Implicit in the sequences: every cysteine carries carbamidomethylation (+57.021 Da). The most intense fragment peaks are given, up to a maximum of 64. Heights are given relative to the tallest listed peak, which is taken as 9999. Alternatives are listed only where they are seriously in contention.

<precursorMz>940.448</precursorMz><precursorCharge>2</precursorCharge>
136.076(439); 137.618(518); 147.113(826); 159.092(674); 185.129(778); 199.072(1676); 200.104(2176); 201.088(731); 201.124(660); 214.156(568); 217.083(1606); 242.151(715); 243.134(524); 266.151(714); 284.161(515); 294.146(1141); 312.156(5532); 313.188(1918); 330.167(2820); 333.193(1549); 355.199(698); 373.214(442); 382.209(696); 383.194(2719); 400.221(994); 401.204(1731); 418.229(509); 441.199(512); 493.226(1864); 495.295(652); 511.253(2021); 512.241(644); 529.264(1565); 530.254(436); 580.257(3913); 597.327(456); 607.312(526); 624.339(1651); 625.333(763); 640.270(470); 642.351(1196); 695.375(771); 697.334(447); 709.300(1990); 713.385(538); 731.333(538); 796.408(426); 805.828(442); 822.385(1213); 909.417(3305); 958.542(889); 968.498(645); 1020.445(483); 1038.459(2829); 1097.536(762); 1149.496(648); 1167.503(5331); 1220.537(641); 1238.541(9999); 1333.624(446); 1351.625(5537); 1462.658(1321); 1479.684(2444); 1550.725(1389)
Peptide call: ESLAQLAEESLESCWK [99%]
Modified residues: only the fixed ones
Elemental formula: C80H126N20O30S
Theoretical neutral mass: 1878.8669 Da
Share of listed intensity explained: 85%
Bond coverage: 14 of 15
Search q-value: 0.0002
Species: Nematostella vectensis
Precursor neutral mass: 1878.881 Da
Order not shown by the fragments: E1-S2
Peaks accounted for: {"y1": 147.113, "y2": 333.193, "y3": 493.226, "y4": 580.257, "y5": 709.300, "y6": 822.385, "y7": 909.417, "y8": 1038.459, "y9": 1167.503, "y10": 1238.541, "y11": 1351.625, "y12": 1479.684, "y13": 1550.725, "b2": 217.083, "b3": 330.167, "b4": 401.204, "b5": 529.264, "b6": 642.351, "b7": 713.385, "y8-H2O": 1020.445, "y9-H2O": 1149.496, "y10-H2O": 1220.537, "y11-H2O": 1333.624, "y12-NH3": 1462.658, "b2-H2O": 199.072, "b3-H2O": 312.156, "b4-H2O": 383.194, "b5-H2O": 511.253, "b5-NH3": 512.241, "b6-H2O": 624.339, "b7-H2O": 695.375, "internal LA": 185.129, "internal AQ": 200.104, "internal AE": 201.088, "internal SL": 201.124, "internal QL-CO": 214.156, "internal QL": 242.151, "internal LE": 243.134, "internal LAQ": 313.188, "internal SLAQ": 400.221, "immonium W": 159.092}

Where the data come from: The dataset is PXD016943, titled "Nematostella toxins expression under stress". The specimen is from Nematostella vectensis. Experimental condition: material: whole polyps (3 females pooled); strain: North Carolina population; treatment: control (20 °C, normal conditions). Digested with trypsin. Note that the data were acquired on Q Exactive with HCD fragmentation.